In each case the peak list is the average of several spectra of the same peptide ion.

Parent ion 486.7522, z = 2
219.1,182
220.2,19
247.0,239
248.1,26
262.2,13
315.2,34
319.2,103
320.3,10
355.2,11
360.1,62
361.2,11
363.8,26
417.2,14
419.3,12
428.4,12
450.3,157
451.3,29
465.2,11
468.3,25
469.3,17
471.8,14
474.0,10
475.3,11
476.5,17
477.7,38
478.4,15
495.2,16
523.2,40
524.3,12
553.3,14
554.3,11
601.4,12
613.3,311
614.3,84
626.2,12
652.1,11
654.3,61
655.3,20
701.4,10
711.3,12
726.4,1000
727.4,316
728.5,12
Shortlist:
1. FVLYMGSR - almost certain
Molecular formula: C45H69N11O11S
Order not fixed by the main ion series: F1-V2, G6-R8
What each peak is:
319.2	y3 +GSR
450.3	y4 +M
613.3	y5 +Y
726.4	y6 +L
363.8	y6 2+
247.0	b2 +FV
360.1	b3 +L
523.2	b4 +Y
654.3	b5 +M
219.1	a2
477.7	p-H2O 2+
361.2	b3 13C
451.3	y4 13C
524.3	b4 13C
614.3	y5 13C
655.3	b5 13C
727.4	y6 13C

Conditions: Organism: Rattus norvegicus. Fragmentation technique: CID. The fragment scans are low resolution (about ±0.5 m/z).